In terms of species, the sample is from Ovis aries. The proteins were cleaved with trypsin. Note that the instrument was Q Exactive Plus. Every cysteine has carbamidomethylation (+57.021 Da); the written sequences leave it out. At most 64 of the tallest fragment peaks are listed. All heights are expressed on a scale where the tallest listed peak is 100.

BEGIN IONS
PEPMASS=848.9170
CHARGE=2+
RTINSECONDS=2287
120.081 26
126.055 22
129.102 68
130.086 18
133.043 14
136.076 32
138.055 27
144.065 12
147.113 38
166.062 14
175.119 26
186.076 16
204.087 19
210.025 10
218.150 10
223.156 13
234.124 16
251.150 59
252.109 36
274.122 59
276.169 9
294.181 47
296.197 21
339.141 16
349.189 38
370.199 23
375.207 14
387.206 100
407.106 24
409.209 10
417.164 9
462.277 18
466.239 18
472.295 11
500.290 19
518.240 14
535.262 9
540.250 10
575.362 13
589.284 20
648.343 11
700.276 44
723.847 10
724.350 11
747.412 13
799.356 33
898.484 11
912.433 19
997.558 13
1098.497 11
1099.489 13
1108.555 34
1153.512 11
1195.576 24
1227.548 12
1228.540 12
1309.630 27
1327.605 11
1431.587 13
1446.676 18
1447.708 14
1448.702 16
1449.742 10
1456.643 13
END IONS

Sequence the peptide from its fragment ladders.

For the precursor at m/z 848.9170 in charge state 2+, the neutral mass is 1695.819 Da.

The y ladder begins at 19.018 (water plus a proton) and is read from the C-terminus:
y1 147.113: +128.095 = K
y2 294.181: +147.068 = F
y3 409.209: +115.028 = D
y4 540.250: +131.041 = M
y5 700.276: +160.026 = C(+57.02)
y6 799.356: +99.080 = V
y7 912.433: +113.077 = L/I
y9 1108.555: +196.122 = a mass that would fit P + V
y10 1195.576: +87.021 = S
y11 1309.630: +114.054 = N
y12 1446.676: +137.046 = H
Spacing between the final y ion and MH+: 250.15 = a mass that would fit H + L/I

b ions: N-terminus first, starting mass one proton (1.007):
b2 251.150: +250.143 = a mass that would fit H + L/I
b? 589.284: +338.134 = an open gap
b? 898.484: +309.200 = an open gap
b? 997.558: +99.074 = V

Sequence with mass gaps: {250.143}HNS{196.122}LVCMDFK. L stands for leucine or isoleucine, which have the same mass.

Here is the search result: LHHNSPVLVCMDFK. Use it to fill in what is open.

250.143: LH, 250.143 by calculation
196.122: PV, 196.121 by calculation
The whole peptide comes to 1695.823 Da, against 1695.819 measured.

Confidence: almost certain, 99%
Assignments: 147.113 -> y1, 294.181 -> y2, 409.209 -> y3, 540.250 -> y4, 700.276 -> y5, 799.356 -> y6, 912.433 -> y7, 1108.555 -> y9, 1195.576 -> y10, 1309.630 -> y11, 1446.676 -> y12, 723.847 -> y12(2+), 251.150 -> b2, 589.284 -> b5, 898.484 -> b8, 997.558 -> b9, 129.102 -> y1-H2O, 130.086 -> y1-NH3, 276.169 -> y2-H2O, 370.199 -> b3-H2O, 223.156 -> a2, 339.141 -> int. HNS, 407.106 -> int. CMD, 120.081 -> imm. F, 133.043 -> imm. C(cam), 724.350 -> y12(2+) M+1